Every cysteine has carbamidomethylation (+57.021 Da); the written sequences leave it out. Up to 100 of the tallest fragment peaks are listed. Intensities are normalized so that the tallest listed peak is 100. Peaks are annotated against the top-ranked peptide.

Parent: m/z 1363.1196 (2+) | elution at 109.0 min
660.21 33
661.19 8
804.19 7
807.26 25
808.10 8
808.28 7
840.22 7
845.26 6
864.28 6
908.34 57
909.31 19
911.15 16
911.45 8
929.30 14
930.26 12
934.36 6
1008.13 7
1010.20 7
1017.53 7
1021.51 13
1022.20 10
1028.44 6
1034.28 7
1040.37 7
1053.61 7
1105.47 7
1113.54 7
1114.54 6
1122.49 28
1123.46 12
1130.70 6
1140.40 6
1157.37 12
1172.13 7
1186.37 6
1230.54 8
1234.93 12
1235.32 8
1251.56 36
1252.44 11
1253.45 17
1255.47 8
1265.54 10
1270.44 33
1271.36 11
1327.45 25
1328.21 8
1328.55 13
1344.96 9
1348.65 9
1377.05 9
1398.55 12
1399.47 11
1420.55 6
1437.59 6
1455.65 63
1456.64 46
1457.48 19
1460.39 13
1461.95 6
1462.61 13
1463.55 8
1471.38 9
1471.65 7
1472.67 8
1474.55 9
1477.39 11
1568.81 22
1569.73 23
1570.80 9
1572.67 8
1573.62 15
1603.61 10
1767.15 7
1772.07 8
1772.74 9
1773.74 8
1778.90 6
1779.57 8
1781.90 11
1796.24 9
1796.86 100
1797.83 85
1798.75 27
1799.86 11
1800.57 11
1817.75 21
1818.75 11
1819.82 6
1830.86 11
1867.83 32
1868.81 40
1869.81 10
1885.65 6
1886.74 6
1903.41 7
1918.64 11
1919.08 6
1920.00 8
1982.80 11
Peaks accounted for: [(660.21, "y5"), (807.26, "y6 +F"), (908.34, "y7 +T"), (1021.51, "y8 +L"), (1122.49, "y9 +T"), (1251.56, "y10 +E"), (1398.55, "y11 +F"), (1455.65, "y12 +G"), (1568.81, "y13 +L"), (1796.86, "y15 +PM"), (1867.83, "y16 +A"), (934.36, "y16^2"), (1982.80, "y17 +D"), (1113.54, "y20^2 +EGG"), (929.30, "b10"), (1157.37, "b12 +PM"), (1270.44, "b13 +L"), (1327.45, "b14 +G"), (1474.55, "b15 +F"), (1603.61, "b16 +E"), (1817.75, "b18 +TL"), (1105.47, "y9-NH3"), (1437.59, "y12-H2O"), (1778.90, "y15-H2O"), (840.22, "b9-H2O"), (911.45, "b10-H2O"), (1140.40, "b12-NH3"), (661.19, "y5 13C"), (808.10, "y6 13C"), (909.31, "y7 13C"), (1123.46, "y9 13C"), (1271.36, "b13 13C"), (1399.47, "y11 13C"), (1456.64, "y12 13C"), (1569.73, "y13 13C"), (1797.83, "y15 13C"), (1818.75, "b18 13C"), (1868.81, "y16 13C")]
Leading candidate: GAEEIEGGDAPMLGFETLTFCPIDR
Probability correct: 0.99
Elemental formula: C118H181N29O41S2 | Monoisotopic mass: 2724.2411 Da | Precursor error: -6.0 ppm | Cleavages seen: 13 of 24 | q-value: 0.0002 | Neutral mass: 2724.225 Da

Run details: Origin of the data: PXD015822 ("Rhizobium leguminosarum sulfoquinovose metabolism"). The sample analysed here came from Rhizobium cf. leguminosarum. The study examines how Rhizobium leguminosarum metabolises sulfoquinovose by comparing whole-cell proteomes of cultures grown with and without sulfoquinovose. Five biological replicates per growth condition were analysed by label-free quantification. Sample details: material: whole cell lysate; treatment: sulfoquinovose. The enzyme used for digestion was trypsin. Fragmentation was carried out by CID, with LTQ Orbitrap Elite as the instrument. Fragments were measured at unit resolution, so match them within 0.5 m/z.